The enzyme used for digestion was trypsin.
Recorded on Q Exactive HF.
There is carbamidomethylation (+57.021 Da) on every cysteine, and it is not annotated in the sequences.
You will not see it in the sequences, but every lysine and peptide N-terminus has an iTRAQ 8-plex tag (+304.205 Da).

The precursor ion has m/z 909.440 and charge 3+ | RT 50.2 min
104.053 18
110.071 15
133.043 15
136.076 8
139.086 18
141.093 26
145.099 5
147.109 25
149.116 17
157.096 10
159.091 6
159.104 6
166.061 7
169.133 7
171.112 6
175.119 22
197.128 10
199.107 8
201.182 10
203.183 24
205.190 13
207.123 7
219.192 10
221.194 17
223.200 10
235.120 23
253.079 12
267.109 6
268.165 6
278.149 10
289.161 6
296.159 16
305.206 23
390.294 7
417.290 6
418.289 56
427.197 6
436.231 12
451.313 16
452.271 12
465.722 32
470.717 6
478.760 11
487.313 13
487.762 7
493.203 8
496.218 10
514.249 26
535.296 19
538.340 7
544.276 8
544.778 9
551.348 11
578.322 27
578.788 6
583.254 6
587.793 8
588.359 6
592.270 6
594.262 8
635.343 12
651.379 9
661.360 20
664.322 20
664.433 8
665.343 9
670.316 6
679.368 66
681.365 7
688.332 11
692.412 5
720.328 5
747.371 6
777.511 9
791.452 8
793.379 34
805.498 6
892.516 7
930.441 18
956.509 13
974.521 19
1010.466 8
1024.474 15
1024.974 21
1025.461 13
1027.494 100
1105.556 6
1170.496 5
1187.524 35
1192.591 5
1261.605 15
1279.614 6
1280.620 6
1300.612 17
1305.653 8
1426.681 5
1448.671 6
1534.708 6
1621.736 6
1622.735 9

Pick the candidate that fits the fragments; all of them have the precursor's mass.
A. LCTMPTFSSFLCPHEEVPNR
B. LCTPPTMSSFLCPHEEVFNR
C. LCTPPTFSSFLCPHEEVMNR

B

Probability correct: 99%
Peak assignments: 175.119 is y1 +R; 289.161 is y2 +N; 436.231 is y3 +F; 535.296 is y4 +V; 793.379 is y6 +EE; 930.441 is y7 +H; 465.722 is y7 2+; 1027.494 is y8 +P; 514.249 is y8 2+; 1187.524 is y9 +C; 594.262 is y9 2+; 1300.612 is y10 +L; 1534.708 is y12 +SF; 1621.736 is y13 +S; 1024.474 is y17 2+; 418.289 is b1 +L; 578.322 is b2 +C; 679.368 is b3 +T; 974.521 is b6 +PPT; 1105.556 is b7 +M; 1192.591 is b8 +S; 1279.614 is b9 +S; 1426.681 is b10 +F; 1010.466 is y8-NH3; 1170.496 is y9-NH3; 661.360 is b3-H2O; 956.509 is b6-H2O; 1261.605 is b9-H2O; 390.294 is a1; 651.379 is a3; 171.112 is internal TP-CO; 199.107 is internal TP; 207.123 is internal PH-CO; 235.120 is internal PH; 267.109 is internal HE; 278.149 is internal TPP-H2O; 296.159 is internal TPP; 427.197 is internal PPTM; 493.203 is internal PHEE; 592.270 is internal PHEEV; 104.053 is imm. M; 110.071 is imm. H; 133.043 is imm. C(cam); 1024.974 is y17 2+ iso1; 1280.620 is b9 iso1; 1622.735 is y13 iso1